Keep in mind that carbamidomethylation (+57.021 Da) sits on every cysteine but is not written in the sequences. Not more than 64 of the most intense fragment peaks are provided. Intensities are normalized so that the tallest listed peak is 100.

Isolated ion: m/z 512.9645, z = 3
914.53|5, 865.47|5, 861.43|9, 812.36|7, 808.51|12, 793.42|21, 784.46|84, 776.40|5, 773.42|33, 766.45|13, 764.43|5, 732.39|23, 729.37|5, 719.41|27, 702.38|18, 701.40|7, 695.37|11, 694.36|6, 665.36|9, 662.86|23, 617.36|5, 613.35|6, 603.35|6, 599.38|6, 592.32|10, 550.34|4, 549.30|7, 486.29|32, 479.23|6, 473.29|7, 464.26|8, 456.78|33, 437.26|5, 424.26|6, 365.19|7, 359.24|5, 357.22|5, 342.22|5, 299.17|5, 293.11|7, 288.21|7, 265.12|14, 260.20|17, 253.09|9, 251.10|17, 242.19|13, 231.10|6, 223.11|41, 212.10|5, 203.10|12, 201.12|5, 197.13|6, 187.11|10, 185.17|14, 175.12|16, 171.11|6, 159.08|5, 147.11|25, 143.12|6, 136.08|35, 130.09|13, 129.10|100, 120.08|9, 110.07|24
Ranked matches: {"VLGRPITAHLCTAK": 0.90}
PTMs: only the fixed ones
Elemental formula: C67H117N21O18S
Error: +7.2 ppm
Bonds covered: 6 of 13
Source protein: Nuclear prelamin A recognition factor (NARF, Q9UHQ1)
Residues: 182-195
Taxon: Homo sapiens
Residues the ladder does not order: G3-A8, C11-A13
Matched peaks:
914.53|5 ?, 865.47|5 ?, 861.43|9 ?, 812.36|7 ?, 808.51|12 b8, 793.42|21 ?, 784.46|84 ?, 776.40|5 ?, 773.42|33 ?, 766.45|13 ?, 764.43|5 ?, 732.39|23 ?, 729.37|5 y6, 719.41|27 y13++, 702.38|18 ?, 701.40|7 ?, 695.37|11 ?, 694.36|6 ?, 665.36|9 ?, 662.86|23 y12++, 617.36|5 ?, 613.35|6 ?, 603.35|6 ?, 599.38|6 ?, 592.32|10 y5, 550.34|4 ?, 549.30|7 ?, 486.29|32 ?, 479.23|6 y4, 473.29|7 b9++, 464.26|8 ?, 456.78|33 ?, 437.26|5 ?, 424.26|6 ?, 365.19|7 y6++, 359.24|5 ?, 357.22|5 ?, 342.22|5 ?, 299.17|5 ?, 293.11|7 ?, 288.21|7 ?, 265.12|14 ?, 260.20|17 ?, 253.09|9 ?, 251.10|17 ?, 242.19|13 a3, 231.10|6 ?, 223.11|41 ?, 212.10|5 ?, 203.10|12 ?, 201.12|5 y2-NH3, 197.13|6 ?, 187.11|10 ?, 185.17|14 a2, 175.12|16 ?, 171.11|6 ?, 159.08|5 ?, 147.11|25 y1, 143.12|6 ?, 136.08|35 ?, 130.09|13 y1-NH3, 129.10|100 y1-H2O, 120.08|9 ?, 110.07|24 immonium H
Likely co-fragmented peptide: LKGQIPEIK, 2+, precursor 513.32. Ions: 260.20 y2 | 486.29 y4 | 599.38 y5 | 766.45 b7 | 784.46 y7

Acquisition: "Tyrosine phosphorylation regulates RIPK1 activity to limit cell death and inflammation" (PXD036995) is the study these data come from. The sample under study is from Homo sapiens. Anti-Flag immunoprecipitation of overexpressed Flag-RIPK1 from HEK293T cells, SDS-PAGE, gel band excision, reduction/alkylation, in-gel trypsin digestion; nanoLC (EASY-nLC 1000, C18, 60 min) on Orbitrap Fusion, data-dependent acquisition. Recorded for this sample: strain: HEK293T; material: cells; genotype: overexpression of Flag-tagged human RIPK1; treatment: anti-Flag pull-down of Flag-RIPK1; extract: anti-Flag immunoprecipitate, in-gel tryptic digest. Digestion: trypsin. Instrument: Orbitrap Fusion, HCD.